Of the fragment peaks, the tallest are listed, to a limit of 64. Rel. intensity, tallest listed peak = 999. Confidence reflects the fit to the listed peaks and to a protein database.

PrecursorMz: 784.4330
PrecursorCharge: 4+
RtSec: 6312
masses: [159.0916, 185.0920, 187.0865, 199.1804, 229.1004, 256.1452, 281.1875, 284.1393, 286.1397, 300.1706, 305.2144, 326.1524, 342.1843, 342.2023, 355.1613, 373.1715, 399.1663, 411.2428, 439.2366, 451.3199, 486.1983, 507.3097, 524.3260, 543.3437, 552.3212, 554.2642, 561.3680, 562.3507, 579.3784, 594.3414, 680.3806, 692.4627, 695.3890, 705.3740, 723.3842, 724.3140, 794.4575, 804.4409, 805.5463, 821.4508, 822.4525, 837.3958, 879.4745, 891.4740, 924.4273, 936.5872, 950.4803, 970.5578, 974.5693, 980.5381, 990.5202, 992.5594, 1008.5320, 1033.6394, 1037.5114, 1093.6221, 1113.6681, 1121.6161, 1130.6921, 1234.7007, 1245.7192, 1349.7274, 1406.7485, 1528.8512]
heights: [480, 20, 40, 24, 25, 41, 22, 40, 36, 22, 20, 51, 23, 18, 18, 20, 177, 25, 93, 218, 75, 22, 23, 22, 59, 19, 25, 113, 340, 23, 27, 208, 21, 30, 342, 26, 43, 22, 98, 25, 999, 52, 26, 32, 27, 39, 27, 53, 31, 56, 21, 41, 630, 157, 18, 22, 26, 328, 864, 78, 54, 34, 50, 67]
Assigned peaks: 451.3199 (y(1)); 579.3784 (y(2)); 692.4627 (y(3)); 805.5463 (y(4)); 936.5872 (y(5)); 1033.6394 (y(6)); 1130.6921 (y(7)); 1245.7192 (y(8)); 1528.8512 (y(10)); 507.3097 (b(2)); 594.3414 (b(3)); 723.3842 (b(4)); 822.4525 (b(5)); 1008.5320 (b(6)); 1121.6161 (b(7)); 1234.7007 (b(8)); 1349.7274 (b(9)); 1406.7485 (b(10)); 561.3680 (y(2)-H2O); 562.3507 (y(2)-NH3); 1113.6681 (y(7)-NH3); 705.3740 (b(4)-H2O); 804.4409 (b(5)-H2O); 990.5202 (b(6)-H2O); 695.3890 (a(4)); 794.4575 (a(5)); 980.5381 (a(6)); 1093.6221 (a(7)); 185.0920 (internal SP); 229.1004 (internal PM); 256.1452 (internal PW-CO); 284.1393 (internal PW); 286.1397 (internal IDG); 300.1706 (internal WL); 326.1524 (internal PPM); 342.1843 (internal PML); 342.2023 (internal LID); 373.1715 (internal DGLS); 399.1663 (internal PWD); 439.2366 (internal PPML); 486.1983 (internal SPWD); 552.3212 (internal PPMLI); 680.3806 (internal PPMLIQ); 724.3140 (internal PWDPPM); 159.0916 (immonium W); 305.2144 (tag ion)
Match: [TMTpro]-TTSEVWLIDGLSPWDPPMLIQK[TMTpro]
Confidence: near certain, 99%
Modified residues: a TMTpro tag on the N-terminus and a TMTpro tag on K22
Chemical formula: C133[13C]14H230N28[15N]4O40S
Calculated mass: 3133.7019 Da
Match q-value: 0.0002
Source protein: Prolyl endopeptidase-like (Prepl, Q5HZA6)
Position in protein: 272-293
Protein's organism: Rattus norvegicus
Order taken from the database: T1-T2, L11-S12, P13-W14

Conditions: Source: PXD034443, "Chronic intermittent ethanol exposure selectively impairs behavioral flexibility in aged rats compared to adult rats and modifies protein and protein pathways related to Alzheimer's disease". organism=Rattus norvegicus. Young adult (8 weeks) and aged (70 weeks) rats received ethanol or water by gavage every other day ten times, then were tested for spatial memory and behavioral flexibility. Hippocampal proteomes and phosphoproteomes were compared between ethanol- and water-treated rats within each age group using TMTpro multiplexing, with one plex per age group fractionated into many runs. Sample conditions: material: hippocampus; time: aged (70 weeks old at start); tmt mix: ethanol gavage and water gavage rats; fraction: 9. Digested with trypsin. The instrument was Q Exactive HF.